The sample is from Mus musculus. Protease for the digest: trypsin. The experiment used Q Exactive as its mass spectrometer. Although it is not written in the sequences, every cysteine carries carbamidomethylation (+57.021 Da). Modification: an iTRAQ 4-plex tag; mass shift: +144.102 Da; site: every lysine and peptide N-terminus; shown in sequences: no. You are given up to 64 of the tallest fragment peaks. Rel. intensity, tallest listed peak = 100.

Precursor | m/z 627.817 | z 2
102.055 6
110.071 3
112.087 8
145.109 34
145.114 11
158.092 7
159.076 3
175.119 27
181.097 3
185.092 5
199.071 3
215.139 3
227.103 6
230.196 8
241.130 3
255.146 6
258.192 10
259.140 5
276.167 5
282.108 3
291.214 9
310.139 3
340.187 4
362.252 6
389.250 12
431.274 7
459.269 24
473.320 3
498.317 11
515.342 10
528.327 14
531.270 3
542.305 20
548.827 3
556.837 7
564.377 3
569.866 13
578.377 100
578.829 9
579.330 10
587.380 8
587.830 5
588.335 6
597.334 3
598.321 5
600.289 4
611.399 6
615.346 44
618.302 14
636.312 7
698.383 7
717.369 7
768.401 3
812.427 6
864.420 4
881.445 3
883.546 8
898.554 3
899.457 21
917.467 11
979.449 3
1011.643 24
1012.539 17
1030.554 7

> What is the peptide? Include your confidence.
1. ISNT[Phospho]PELTR (confident)

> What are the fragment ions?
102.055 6 immonium E
110.071 3 none
112.087 8 immonium R-17
145.109 34 whole tag
145.114 11 none
158.092 7 y1-17
159.076 3 none
175.119 27 y1
181.097 3 none
185.092 5 none
199.071 3 none
215.139 3 none
227.103 6 none
230.196 8 a1
241.130 3 none
255.146 6 none
258.192 10 b1
259.140 5 y2-17
276.167 5 y2
282.108 3 none
291.214 9 none
310.139 3 none
340.187 4 int. PEL
362.252 6 none
389.250 12 y3
431.274 7 a3
459.269 24 b3
473.320 3 none
498.317 11 none
515.342 10 none
528.327 14 none
531.270 3 none
542.305 20 b4-98
548.827 3 none
556.837 7 none
564.377 3 none
569.866 13 none
578.377 100 none
578.829 9 parent-98(2+)
579.330 10 parent-98(2+)+i
587.380 8 none
587.830 5 none
588.335 6 none
597.334 3 y5-18
598.321 5 y5-17
600.289 4 none
611.399 6 none
615.346 44 y5
618.302 14 none
636.312 7 none
698.383 7 y6-98
717.369 7 none
768.401 3 b6-98
812.427 6 y7-98
864.420 4 none
881.445 3 none
883.546 8 none
898.554 3 none
899.457 21 y8-98
917.467 11 none
979.449 3 none
1011.643 24 none
1012.539 17 none
1030.554 7 none